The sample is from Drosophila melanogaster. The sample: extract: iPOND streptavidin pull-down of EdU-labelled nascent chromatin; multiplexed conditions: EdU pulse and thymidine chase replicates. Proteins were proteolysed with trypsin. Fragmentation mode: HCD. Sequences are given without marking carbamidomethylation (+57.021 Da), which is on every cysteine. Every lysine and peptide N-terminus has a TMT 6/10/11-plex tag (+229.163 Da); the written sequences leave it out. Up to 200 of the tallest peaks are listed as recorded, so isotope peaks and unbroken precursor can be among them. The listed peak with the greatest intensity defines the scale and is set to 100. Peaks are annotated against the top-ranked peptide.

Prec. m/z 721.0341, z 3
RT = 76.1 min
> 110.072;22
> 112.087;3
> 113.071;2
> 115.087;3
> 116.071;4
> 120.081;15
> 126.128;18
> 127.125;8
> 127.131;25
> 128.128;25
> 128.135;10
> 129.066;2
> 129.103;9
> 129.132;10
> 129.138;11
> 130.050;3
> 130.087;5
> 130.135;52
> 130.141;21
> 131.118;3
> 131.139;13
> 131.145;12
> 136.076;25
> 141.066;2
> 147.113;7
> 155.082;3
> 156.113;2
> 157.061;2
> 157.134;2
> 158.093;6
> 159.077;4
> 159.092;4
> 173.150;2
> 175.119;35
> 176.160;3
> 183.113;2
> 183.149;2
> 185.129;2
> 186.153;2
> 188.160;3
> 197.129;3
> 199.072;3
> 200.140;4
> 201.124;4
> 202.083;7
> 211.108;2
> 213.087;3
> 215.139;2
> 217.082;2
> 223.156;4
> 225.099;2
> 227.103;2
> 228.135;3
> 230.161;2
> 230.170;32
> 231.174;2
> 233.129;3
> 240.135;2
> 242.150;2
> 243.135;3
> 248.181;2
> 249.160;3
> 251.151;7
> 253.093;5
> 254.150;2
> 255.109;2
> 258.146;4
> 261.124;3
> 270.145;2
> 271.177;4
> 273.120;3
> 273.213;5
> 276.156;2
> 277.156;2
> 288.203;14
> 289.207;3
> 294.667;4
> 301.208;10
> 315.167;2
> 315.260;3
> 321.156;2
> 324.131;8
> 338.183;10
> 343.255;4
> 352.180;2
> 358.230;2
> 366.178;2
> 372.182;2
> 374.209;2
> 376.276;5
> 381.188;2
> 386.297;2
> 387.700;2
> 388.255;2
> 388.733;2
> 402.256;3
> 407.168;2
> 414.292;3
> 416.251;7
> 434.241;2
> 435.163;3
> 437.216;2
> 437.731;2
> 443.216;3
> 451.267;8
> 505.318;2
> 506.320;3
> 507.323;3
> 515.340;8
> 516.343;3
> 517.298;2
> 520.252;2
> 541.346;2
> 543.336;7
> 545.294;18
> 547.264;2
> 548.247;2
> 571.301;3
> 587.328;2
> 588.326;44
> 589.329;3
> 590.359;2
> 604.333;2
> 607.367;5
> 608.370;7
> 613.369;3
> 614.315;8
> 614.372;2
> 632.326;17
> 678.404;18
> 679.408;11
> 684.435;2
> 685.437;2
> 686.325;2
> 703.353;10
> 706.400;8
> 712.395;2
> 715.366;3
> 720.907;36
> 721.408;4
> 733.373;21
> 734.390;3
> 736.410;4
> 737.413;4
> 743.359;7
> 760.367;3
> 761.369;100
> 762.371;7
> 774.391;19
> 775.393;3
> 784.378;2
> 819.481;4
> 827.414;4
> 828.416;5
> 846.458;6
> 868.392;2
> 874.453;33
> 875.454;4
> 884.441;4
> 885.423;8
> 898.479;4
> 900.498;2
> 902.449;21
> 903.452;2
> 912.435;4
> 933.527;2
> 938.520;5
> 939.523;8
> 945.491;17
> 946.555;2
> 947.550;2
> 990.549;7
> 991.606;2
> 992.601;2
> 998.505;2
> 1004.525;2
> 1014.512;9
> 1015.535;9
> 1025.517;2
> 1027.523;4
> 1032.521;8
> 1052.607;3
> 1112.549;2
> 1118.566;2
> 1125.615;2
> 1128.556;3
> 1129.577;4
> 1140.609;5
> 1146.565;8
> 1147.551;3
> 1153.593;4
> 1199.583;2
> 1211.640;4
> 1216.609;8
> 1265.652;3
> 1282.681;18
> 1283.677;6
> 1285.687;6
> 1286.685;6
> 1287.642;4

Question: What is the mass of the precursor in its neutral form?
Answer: Neutral mass = 3 × (m/z − 1.00728) = 2160.080 Da.

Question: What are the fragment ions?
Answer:
175.119  y1 +R
338.183  y2 +Y
451.267  y3 +L
588.326  y4 +H
294.667  y4^2+
703.353  y5 +D
352.180  y5^2+
774.391  y6 +A
387.700  y6^2+
902.449  y7 +Q
1015.535  y8 +L
1129.577  y9 +N
1216.609  y10 +S
1287.642  y11 +A
416.251  b1 +W
545.294  b2 +E
632.326  b3 +S
761.369  b4 +E
874.453  b5 +I
945.491  b6 +A
1032.521  b7 +S
1146.565  b8 +N
158.093  y1-NH3
321.156  y2-NH3
434.241  y3-NH3
571.301  y4-NH3
686.325  y5-NH3
884.441  y7-H2O
885.423  y7-NH3
443.216  y7-NH3^2+
998.505  y8-NH3
1112.549  y9-NH3
1199.583  y10-NH3
614.315  b3-H2O
743.359  b4-H2O
1014.512  b7-H2O
1128.556  b8-H2O
388.255  a1
517.298  a2
604.333  a3
733.373  a4
846.458  a5
1004.525  a7
1118.566  a8
715.366  precursor-NH3^3+
141.066  internal-AS-H2O
157.134  internal-IA-CO
159.077  internal-AS
185.129  internal-IA
199.072  internal-ES-H2O
200.140  internal-NL-CO
202.083  internal-SN
215.139  internal-EI-CO
217.082  internal-ES
223.156  internal-HL-CO
225.099  internal-DH-CO
228.135  internal-NL
242.150  internal-LQ
243.135  internal-EI
249.160  internal-LY-CO
251.151  internal-HL
253.093  internal-DH
255.109  internal-ASN-H2O
273.120  internal-ASN
277.156  internal-LY
315.167  internal-SNL
324.131  internal-ADH
366.178  internal-DHL
437.216  internal-ADHL
110.072  Imm-H
112.087  Imm-R-NH3
136.076  Imm-Y
159.092  Imm-W
230.170  tag ion
126.128  tag reporter
127.125  tag reporter
127.131  tag reporter
128.128  tag reporter
128.135  tag reporter
129.132  tag reporter
129.138  tag reporter
130.135  tag reporter
130.141  tag reporter
131.139  tag reporter
131.145  tag reporter
231.174  tag ion isotope
589.329  y4 isotope
762.371  b4 isotope
775.393  y6 isotope
875.454  b5 isotope
903.452  y7 isotope

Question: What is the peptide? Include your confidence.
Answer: WESEIASNLQADHLYR (99%)

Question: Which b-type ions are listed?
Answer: b1, b2, b3, b4, b5, b6, b7 and b8.

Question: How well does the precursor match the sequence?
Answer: The m/z calculates to 721.0340, so the error is +0.1 ppm.

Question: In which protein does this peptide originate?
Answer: NADH dehydrogenase (ubiquinone) 23 kDa subunit (ND-23, Q9VF27), residues 202 to 217.